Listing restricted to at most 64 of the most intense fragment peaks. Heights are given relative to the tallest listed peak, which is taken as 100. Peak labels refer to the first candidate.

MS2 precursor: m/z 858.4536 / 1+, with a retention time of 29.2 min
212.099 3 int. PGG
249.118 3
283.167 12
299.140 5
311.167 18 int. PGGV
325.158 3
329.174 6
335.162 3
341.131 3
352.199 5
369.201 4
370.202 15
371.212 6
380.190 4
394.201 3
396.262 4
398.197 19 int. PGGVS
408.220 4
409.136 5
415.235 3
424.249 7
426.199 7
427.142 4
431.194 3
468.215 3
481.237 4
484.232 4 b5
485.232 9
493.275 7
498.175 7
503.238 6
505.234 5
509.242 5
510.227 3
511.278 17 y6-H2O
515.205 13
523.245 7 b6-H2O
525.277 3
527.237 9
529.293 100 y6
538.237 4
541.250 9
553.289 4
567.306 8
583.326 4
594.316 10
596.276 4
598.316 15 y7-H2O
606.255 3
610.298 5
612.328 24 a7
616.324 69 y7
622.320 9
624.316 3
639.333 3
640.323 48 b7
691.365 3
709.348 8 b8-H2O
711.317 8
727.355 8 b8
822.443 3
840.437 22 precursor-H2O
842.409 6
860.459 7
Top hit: LESPGGVSL
How sure: 0.80
Competing matches: IESPGGSVL (0.15)
Observed mass: 857.446 Da

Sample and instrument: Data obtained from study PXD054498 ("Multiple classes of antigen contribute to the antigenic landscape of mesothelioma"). The specimen is from Homo sapiens. Sample conditions: material: pleural effusion cells; clinical group: epithelioid malignant pleural mesothelioma; extract: HLA class I peptides (W6/32 immunoprecipitation). Protease: none. The spectra were recorded on Bruker Daltonics timsTOF series.